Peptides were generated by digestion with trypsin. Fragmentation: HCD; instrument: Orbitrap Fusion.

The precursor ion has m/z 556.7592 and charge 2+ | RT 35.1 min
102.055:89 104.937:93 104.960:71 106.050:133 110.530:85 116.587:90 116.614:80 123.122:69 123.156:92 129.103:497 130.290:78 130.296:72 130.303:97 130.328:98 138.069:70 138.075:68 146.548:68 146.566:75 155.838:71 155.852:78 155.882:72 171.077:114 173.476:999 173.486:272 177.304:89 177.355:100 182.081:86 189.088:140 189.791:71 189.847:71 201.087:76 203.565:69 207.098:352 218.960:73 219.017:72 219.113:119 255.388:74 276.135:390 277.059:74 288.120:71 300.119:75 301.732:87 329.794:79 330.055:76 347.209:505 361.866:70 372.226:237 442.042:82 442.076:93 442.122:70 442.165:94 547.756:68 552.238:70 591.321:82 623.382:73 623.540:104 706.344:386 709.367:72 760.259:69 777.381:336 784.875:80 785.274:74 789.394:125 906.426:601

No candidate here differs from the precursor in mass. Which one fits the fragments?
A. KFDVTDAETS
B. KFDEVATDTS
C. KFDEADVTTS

A, KFDVTDAETS.

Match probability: 99%
Assigned peaks: 906.426 b8, 706.344 b6, 207.098 y2, 777.381 b7, 189.088 y2-H2O, 106.050 y1, 102.055 immonium E, 591.321 b5, 288.120 internal-TDA, 547.756 parent-H2O²⁺